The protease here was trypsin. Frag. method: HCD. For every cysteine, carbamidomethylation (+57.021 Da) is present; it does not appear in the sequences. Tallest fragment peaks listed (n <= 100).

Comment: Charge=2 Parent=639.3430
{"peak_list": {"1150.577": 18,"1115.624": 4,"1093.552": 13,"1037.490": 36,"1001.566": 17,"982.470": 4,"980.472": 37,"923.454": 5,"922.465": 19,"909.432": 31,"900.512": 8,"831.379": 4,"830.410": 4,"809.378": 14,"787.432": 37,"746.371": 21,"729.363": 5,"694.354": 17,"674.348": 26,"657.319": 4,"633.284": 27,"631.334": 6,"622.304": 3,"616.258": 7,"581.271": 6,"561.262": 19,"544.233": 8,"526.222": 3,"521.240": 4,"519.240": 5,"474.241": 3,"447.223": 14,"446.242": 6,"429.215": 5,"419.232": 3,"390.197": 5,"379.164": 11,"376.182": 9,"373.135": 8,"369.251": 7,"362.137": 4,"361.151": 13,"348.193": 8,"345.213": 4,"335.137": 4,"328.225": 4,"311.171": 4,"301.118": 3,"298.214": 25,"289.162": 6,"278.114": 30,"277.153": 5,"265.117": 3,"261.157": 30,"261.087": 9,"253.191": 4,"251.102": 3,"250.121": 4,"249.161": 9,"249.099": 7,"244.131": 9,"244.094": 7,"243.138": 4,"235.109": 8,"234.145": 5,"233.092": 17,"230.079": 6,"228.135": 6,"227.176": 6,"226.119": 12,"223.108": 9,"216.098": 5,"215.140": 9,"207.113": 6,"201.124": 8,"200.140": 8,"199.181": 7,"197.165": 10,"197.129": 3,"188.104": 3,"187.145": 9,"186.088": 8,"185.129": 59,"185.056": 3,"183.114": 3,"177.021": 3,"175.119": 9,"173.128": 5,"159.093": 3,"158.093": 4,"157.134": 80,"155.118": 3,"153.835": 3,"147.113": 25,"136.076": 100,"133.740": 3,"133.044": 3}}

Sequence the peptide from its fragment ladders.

The 2+ precursor at m/z 639.3430 corresponds to a neutral mass of 1276.671 Da.

Starting from water plus a proton (19.018), the y series reads from the C-terminus:
y1 147.113: +128.095 = K
y2 261.157: +114.044 = N
y3 390.197: +129.040 = E
y4 519.240: +129.043 = E
y5 633.284: +114.044 = N
y6 746.371: +113.087 = L/I
y7 909.432: +163.061 = Y
y8 980.472: +71.040 = A
y9 1093.552: +113.080 = L/I
Mass difference, last y ion to MH+: 184.13 = maybe A + L/I; order not shown

With a proton (1.007) as the starting point, the b ladder from the N-terminus reads:
b2 185.129: +184.122 = maybe A + L/I; order not shown
b3 298.214: +113.085 = L/I
b4 369.251: +71.037 = A

Together the steps give [184.122 Da]LAYLNEENK, with each open stretch written as its mass. Mass does not tell L from I, so L stands for either.

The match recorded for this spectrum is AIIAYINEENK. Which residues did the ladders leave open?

Gap 184.122 -> AI (184.121)
Whole peptide: calculated 1276.666 Da, measured 1276.671.

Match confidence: 99%
Fragment assignments: 147.11: y1; 261.16: y2; 390.20: y3; 519.24: y4; 633.28: y5; 746.37: y6; 909.43: y7; 980.47: y8; 1093.55: y9; 185.13: b2; 298.21: b3; 369.25: b4; 244.13: y2-NH3; 616.26: y5-NH3; 157.13: a2; 199.18: internal II-CO; 200.14: internal IN-CO; 207.11: internal AY-CO; 216.10: internal NE-CO; 227.18: internal II; 228.14: internal IN; 235.11: internal AY; 244.09: internal NE; 249.16: internal YI-CO; 277.15: internal YI; 348.19: internal IAY; 373.14: internal NEE; 136.08: Imm-Y